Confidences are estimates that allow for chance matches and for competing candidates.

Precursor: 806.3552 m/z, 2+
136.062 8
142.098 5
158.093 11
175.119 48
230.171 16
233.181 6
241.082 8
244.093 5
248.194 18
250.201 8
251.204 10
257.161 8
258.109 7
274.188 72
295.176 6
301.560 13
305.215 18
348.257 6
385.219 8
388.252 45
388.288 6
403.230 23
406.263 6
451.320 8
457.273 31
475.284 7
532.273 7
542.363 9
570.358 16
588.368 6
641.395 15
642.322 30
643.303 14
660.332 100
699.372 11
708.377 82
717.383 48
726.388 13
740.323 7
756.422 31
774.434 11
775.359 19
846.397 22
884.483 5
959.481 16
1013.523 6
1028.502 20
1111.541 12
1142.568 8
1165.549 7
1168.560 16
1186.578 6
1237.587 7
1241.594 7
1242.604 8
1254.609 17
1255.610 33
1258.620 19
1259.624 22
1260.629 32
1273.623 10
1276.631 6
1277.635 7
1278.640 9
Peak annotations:
158.093 y1-NH3
175.119 y1
257.161 y2-NH3
274.188 y2
305.215 cleaved tag
385.219 y3-H2O
403.230 y3
532.273 y4
642.322 y5-H2O
643.303 y5-NH3
660.332 y5
775.359 y6
846.397 y7
959.481 y8
1028.502 y9-H3PO4
Potential peptides:
1. (+304.21)-T(+79.97)S(+79.97)LADQEEVR | 0.99
Modified residues: a TMTpro tag on the N-terminus, phosphorylation on T1 and phosphorylation on S2
Elemental formula: C54[13C]7H105N15[15N]2O29P2
Mass error: +2.7 ppm
Intensity explained: 37%
Bonds covered: 8 of 9
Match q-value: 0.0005
Source protein: Phospholipid-transporting ATPase IA (Atp8a1, P70704)
Residues: 28-37
Order not fixed by the main ion series: T1-S2

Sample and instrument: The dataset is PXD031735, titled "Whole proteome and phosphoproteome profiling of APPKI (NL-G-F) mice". The sample comes from Mus musculus. Brain proteome and phosphoproteome of APP knock-in (NL-G-F) mice were profiled with TMT labelling and compared with wild type controls to understand molecular changes in amyloid pathology. Sample details: material: brain. Digestion: trypsin. Tandem mass spectra were obtained on Q Exactive HF by means of HCD fragmentation.